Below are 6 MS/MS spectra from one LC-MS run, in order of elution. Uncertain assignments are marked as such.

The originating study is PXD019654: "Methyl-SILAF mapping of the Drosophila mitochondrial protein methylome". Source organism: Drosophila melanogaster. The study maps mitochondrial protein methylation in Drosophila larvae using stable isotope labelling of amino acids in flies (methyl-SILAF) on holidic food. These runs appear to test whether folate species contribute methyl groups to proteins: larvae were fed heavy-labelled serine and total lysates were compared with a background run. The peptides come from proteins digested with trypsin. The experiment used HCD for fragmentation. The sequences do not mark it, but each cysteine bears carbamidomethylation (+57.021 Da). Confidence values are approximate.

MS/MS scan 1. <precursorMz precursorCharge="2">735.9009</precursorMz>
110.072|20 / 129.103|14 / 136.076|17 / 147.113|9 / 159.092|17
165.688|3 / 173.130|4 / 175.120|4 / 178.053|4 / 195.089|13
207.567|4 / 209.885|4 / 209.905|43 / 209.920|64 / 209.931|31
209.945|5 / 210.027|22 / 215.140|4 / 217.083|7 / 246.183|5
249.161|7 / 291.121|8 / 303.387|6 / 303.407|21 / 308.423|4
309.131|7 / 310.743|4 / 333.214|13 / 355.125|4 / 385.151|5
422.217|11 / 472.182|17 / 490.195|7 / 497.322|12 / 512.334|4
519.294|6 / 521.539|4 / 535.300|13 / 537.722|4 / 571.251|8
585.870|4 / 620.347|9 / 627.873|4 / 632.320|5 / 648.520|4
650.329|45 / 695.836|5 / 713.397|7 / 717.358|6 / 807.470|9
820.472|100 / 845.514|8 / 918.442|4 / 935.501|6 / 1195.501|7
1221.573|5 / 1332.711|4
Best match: HGNLIDPPEPKPR picked at isotope +1, probability 99%
Theoretical neutral mass: 1468.7787 Da | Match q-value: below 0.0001 | Protein's organism: Drosophila melanogaster | Observed mass: 1469.787 Da (M+1 peak)
Ion assignments:
mz,ion
110.072,imm. H
175.120,y1
195.089,b2
291.121,b3-H2O
309.131,b3
422.217,b4
497.322,y4
535.300,b5
632.320,b6-H2O
650.329,b6
820.472,y7
935.501,y8

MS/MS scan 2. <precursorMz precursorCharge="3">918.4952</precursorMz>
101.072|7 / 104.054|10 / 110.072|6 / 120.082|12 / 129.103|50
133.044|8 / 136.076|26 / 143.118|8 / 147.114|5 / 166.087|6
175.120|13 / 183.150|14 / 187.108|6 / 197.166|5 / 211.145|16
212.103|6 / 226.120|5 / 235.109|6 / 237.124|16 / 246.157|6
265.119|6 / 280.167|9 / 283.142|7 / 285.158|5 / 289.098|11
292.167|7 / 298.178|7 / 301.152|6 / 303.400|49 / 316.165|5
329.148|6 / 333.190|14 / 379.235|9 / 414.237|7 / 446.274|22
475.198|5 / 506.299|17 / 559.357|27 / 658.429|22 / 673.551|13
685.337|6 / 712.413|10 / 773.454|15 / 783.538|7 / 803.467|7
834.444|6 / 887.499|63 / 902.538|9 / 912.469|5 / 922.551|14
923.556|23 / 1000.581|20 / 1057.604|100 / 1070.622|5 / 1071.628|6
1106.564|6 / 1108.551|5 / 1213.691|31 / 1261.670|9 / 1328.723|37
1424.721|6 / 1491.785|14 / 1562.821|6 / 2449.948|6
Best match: TYKLPLSVCGAAYDGVGINDVILSAR picked at isotope +1, probability 90%
Theoretical neutral mass: 2751.4266 Da | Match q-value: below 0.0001 | Protein's organism: Drosophila melanogaster | Observed mass: 2752.464 Da (M+1 peak)
Ion assignments:
mz,ion
133.044,imm. C(cam)
136.076,imm. Y
175.120,y1
183.150,internal LP-CO
187.108,internal SV
211.145,internal LP
235.109,internal AY
237.124,a2
246.157,y2
265.119,b2
280.167,internal PLS-H2O
285.158,internal GIN
289.098,internal CGA
292.167,internal YK
298.178,internal PLS
316.165,y3-NH3
329.148,internal NDV
333.190,y3
446.274,y4
506.299,b4
559.357,y5
658.429,y6
773.454,y7
803.467,b7
887.499,y8
902.538,b8
912.469,prec-NH3³⁺
1000.581,y9
1057.604,y10
1213.691,y12
1261.670,b12
1328.723,y13
1424.721,b13
1491.785,y14
1562.821,y15

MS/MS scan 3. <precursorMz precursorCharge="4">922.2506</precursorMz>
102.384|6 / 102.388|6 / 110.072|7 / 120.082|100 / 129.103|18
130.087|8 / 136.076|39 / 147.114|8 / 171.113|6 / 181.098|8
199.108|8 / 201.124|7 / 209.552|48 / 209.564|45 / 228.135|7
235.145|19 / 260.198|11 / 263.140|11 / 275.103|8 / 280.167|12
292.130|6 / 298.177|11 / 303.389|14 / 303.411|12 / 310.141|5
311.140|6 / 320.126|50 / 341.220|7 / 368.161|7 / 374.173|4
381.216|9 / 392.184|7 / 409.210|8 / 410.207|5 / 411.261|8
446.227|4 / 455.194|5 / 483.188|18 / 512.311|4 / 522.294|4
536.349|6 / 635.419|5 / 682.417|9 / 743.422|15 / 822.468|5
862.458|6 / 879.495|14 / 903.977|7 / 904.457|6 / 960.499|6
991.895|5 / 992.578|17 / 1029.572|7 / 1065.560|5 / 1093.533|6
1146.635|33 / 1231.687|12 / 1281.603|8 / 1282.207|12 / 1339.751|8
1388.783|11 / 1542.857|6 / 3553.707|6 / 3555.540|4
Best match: DGFYVEPTVITGLPHDASVVHRETFAPIVYILK picked at isotope +2, probability 90%
Theoretical neutral mass: 3682.9399 Da | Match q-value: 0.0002 | Protein's organism: Drosophila melanogaster | Observed mass: 3684.973 Da (M+2 peak)
Ion assignments:
mz,ion
110.072,imm. H
120.082,imm. F
129.103,y1-H2O
130.087,y1-NH3
136.076,imm. Y
147.114,y1
171.113,internal GL
181.098,internal PT-H2O
199.108,internal PT
201.124,internal TV
235.145,internal YV-CO
260.198,y2
263.140,internal YV
280.167,internal PTV-H2O
292.130,a3
298.177,internal PTV
311.140,internal FY
320.126,b3
368.161,internal GFY
374.173,internal YVE-H2O
392.184,internal YVE
410.207,internal FYV
411.261,internal PTVI
455.194,a4
483.188,b4
512.311,internal PTVIT
536.349,y4
635.419,y5
991.895,y27³⁺
1029.572,y18²⁺
1146.635,y20²⁺
1231.687,y22²⁺
1282.207,y23²⁺
1542.857,y28-H2O²⁺

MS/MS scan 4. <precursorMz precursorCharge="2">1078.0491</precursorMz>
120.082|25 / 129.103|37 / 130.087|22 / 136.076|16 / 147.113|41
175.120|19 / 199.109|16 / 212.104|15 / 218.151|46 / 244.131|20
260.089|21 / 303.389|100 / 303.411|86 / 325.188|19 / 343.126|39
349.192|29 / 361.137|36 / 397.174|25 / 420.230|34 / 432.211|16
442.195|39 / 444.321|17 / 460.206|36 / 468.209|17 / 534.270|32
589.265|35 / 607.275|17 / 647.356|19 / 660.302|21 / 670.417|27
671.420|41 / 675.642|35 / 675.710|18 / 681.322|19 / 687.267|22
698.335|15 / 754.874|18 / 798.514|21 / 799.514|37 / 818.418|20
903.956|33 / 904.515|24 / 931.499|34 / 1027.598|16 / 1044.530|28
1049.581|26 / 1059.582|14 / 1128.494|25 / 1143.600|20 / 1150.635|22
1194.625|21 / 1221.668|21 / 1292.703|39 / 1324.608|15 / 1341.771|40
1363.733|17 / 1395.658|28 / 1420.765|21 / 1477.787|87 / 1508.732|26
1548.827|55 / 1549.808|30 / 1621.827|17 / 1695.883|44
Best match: unknown
Observed mass: 2154.084 Da

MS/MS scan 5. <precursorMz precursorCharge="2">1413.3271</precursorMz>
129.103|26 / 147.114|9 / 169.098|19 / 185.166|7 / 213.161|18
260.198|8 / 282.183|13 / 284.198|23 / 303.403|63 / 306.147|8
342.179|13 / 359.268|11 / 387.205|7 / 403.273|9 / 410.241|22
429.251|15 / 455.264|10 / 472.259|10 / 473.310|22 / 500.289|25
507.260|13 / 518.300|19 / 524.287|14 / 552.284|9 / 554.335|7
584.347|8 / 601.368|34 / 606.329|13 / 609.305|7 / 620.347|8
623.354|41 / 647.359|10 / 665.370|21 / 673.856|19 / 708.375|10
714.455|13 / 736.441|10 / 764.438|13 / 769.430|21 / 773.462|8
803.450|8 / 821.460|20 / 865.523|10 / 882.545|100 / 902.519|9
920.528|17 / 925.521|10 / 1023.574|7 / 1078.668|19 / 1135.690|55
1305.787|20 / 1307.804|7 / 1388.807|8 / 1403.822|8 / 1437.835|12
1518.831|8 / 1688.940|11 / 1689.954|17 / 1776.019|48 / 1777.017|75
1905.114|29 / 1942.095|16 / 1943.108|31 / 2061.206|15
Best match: LVAFSFVGVKPEIMGIGPVPAIQNVLK picked at isotope +2, probability 99%
Theoretical neutral mass: 2822.6132 Da | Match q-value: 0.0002 | Protein's organism: Drosophila melanogaster | Observed mass: 2824.640 Da (M+2 peak)
Ion assignments:
mz,ion
129.103,y1-H2O
147.114,y1
169.098,internal PA
185.166,a2
213.161,b2
260.198,y2
282.183,internal PAI
284.198,b3
306.147,internal AFS
342.179,internal QNV
359.268,y3
410.241,internal PAIQ
455.264,internal IQNV
473.310,y4
500.289,b5-H2O
518.300,b5
524.287,internal PAIQN
584.347,y5-NH3
601.368,y5
623.354,internal PAIQNV
647.359,b6-H2O
665.370,b6
714.455,y6
736.441,a7
764.438,b7
803.450,b8-H2O
821.460,b8
865.523,y8-NH3
882.545,y8
902.519,b9-H2O
920.528,b9
1078.668,y10
1135.690,y11
1305.787,y13
1688.940,b16
1689.954,b16 iso1
1776.019,y17
1777.017,y17 iso1
1942.095,b19
1943.108,b19 iso1

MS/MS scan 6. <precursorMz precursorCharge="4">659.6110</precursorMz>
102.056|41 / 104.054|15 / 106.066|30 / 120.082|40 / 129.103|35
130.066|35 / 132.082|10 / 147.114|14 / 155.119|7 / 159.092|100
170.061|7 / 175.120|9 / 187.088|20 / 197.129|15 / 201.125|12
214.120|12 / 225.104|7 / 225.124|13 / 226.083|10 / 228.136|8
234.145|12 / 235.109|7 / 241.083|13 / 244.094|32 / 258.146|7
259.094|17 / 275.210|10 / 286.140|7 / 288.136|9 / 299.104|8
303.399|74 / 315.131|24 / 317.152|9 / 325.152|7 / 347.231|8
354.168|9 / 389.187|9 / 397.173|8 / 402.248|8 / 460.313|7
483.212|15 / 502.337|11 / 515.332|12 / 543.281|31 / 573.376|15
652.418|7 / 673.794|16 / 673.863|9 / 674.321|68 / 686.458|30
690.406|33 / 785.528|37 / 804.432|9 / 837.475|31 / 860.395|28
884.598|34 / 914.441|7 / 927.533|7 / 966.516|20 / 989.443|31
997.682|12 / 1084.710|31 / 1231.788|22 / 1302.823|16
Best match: KEDVAMWEVNEAFSLVVLANIKK picked at isotope +2, probability 98%
Theoretical neutral mass: 2632.3935 Da | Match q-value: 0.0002 | Protein's organism: Drosophila melanogaster | Observed mass: 2634.415 Da (M+2 peak)
Ion assignments:
mz,ion
102.056,imm. E
104.054,imm. M
120.082,imm. F
129.103,y1-H2O
147.114,y1
159.092,imm. W
187.088,b3²⁺
201.125,internal SL
214.120,internal VN
226.083,internal NE-H2O
228.136,internal NI
235.109,internal FS
244.094,internal NE
258.146,b2
275.210,y2
286.140,internal DVA
315.131,internal NEA
502.337,y4
543.281,b5
573.376,y5
674.321,b6
686.458,y6
785.528,y7
860.395,b7
884.598,y8
989.443,b8
997.682,y9
1084.710,y10
1231.788,y11
1302.823,y12